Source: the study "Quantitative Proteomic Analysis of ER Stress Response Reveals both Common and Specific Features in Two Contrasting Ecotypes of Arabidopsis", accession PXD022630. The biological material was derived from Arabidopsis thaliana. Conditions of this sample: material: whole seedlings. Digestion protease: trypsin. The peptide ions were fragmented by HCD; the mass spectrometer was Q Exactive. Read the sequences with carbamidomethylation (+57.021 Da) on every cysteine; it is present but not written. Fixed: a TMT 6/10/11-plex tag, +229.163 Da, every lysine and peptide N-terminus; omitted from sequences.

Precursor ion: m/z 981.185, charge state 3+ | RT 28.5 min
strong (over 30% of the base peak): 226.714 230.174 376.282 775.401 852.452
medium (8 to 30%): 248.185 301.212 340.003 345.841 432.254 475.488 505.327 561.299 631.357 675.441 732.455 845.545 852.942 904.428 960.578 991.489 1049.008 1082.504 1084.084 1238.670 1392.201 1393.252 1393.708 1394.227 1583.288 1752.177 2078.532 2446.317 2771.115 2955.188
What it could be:
1. AMEVDEKPTEDYN[Deamidated]DIGGLEK	very high, 98%
Chemical formula: C119[13C]12H208N25[15N]3O45S | Calculated monoisotopic mass: 2940.4883 Da
Fragment matches: 230.17 intact tag; 301.21 b1; 376.28 y1; 432.25 b2; 505.33 y2; 561.30 b3; 631.36 b7²⁺; 675.44 y4; 732.46 y5; 775.40 b5; 845.55 y6; 852.45 b11²⁺; 852.94 b11²⁺ M+1; 960.58 y7; 991.49 b13²⁺; 1049.01 b14²⁺; 1084.08 y15²⁺; 1238.67 y9